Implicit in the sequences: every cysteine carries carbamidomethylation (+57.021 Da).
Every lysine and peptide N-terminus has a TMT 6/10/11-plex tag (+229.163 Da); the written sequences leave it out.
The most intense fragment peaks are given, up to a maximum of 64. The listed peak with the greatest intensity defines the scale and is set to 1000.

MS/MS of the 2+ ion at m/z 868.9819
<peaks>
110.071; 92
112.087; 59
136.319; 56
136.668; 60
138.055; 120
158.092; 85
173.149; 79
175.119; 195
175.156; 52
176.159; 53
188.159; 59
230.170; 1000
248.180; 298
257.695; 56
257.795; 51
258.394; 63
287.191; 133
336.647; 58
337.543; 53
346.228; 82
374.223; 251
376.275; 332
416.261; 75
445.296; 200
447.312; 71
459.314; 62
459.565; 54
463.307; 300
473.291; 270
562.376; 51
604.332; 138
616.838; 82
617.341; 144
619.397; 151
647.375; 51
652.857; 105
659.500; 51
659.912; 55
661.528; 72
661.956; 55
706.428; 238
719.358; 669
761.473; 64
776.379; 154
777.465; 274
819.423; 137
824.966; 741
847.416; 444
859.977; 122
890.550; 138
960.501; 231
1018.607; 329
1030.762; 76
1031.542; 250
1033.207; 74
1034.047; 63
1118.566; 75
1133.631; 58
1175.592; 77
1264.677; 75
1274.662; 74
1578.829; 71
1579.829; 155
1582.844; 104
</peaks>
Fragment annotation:
ion	m/z
y1	376.275
y2	463.307
y3	562.376
y4	619.397
y5	706.428
y6	777.465
y7	890.550
y9	1018.607
y10	1133.631
y11	1264.677
b1	287.191
b2	374.223
b3	473.291
b4	604.332
b5	719.358
b6	776.379
b7	847.416
b8	960.501
b9	1031.542
b10	1118.566
b11	1175.592
b12	1274.662
a2	346.228
a3	445.296
a7	819.423
precursor-H2O(2+)	859.977
tag ion	230.170
Leading candidate: GSVMDGAIASGVSK, 0.99
Elemental formula: C68[13C]8H131N17[15N]2O24S; Monoisotopic mass: 1735.9544 Da; Bonds covered: 13 of 13; Neutral mass: 1735.949 Da; Order taken from the database: none

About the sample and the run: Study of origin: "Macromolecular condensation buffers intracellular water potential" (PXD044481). The sample under study is from Mus musculus. Recorded for this sample: material: primary lung fibroblasts; tmt channels: control, hypoosmotic, hyperosmotic, low temperature, high temperature (duplicates) mixed in one run. The peptides result from digestion with trypsin. Instrument used: Q Exactive. Fragmentation used: HCD.